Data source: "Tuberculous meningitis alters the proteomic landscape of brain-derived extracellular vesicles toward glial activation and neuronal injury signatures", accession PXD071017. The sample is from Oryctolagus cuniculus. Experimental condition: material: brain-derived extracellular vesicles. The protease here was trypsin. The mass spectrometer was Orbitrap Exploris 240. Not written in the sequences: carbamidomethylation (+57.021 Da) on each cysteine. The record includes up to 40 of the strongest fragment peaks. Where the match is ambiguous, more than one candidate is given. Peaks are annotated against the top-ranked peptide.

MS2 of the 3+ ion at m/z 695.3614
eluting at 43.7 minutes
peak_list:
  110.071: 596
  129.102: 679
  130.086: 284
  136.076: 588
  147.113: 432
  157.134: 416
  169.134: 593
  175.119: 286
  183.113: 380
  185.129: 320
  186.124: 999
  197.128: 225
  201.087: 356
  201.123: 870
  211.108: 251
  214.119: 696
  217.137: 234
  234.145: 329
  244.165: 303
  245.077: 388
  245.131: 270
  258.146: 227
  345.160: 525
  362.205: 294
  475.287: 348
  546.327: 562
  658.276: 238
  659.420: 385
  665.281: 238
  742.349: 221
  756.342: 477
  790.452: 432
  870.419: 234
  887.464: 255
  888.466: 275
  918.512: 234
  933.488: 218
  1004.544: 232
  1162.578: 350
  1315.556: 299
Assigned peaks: y1 = 147.113, b2 = 185.129, y1-H2O = 129.102, y1-NH3 = 130.086, y2-NH3 = 258.146, a2 = 157.134, imm H = 110.071
Best hit: LAEAEMHVHHLEGLLEQK - uncertain
Looks chimeric with: EVDEQMLAIQSK [z=2] - y2 = 234.145, y3 = 362.205, y4 = 475.287, y5 = 546.327, y7 = 790.452, y8 = 918.512, y10 = 1162.578